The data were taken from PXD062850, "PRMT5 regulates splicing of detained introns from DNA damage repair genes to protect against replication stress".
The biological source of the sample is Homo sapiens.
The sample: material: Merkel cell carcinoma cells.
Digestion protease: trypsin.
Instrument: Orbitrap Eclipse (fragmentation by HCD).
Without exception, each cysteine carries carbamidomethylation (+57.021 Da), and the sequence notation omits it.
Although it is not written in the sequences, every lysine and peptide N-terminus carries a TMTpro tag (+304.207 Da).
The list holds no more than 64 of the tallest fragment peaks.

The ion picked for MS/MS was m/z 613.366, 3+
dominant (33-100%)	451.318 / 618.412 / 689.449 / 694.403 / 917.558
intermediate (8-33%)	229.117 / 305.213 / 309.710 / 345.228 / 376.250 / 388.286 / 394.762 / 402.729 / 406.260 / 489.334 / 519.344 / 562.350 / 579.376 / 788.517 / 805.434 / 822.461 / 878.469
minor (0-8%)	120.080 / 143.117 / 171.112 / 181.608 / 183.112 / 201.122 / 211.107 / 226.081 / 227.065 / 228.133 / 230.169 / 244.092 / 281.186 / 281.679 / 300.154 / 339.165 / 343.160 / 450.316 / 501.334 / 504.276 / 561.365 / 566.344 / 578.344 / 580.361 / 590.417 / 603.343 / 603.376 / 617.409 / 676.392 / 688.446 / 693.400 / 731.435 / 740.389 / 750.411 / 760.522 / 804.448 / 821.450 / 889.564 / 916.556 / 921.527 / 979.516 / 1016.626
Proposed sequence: TIVAVEVQDQK (firm)
Modifications: only the fixed ones | Formula: C69[13C]14H142N16[15N]4O25 | Explained intensity: 74% | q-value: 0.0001 | Precursor neutral mass: 1837.076 Da | Order not fixed by the main ion series: none
Fragment assignments: b4 (689.449) | b3 (618.412) | y1 (451.318) | b6 (917.558) | y3 (694.403) | b5 (788.517) | b2 (519.344) | y2 (579.376) | y4 (822.461) | y2-17 (562.350) | b1 (406.260) | y4-17 (805.434) | y4-18^2 (402.729) | VE internal (229.117) | whole tag (305.213) | QD internal (244.092) | b7 (1016.626) | VQ internal (228.133) | VE-28 internal (201.122) | VE-18 internal (211.107) | y2-17^2 (281.679) | y5 (921.527) | y4-18 (804.448) | VA-28 internal (143.117) | VA internal (171.112) | VQD internal (343.160) | AVE internal (300.154) | b2-18 (501.334) | a6 (889.564) | a5 (760.522) | y3-18 (676.392) | a3 (590.417) | y2-18 (561.365)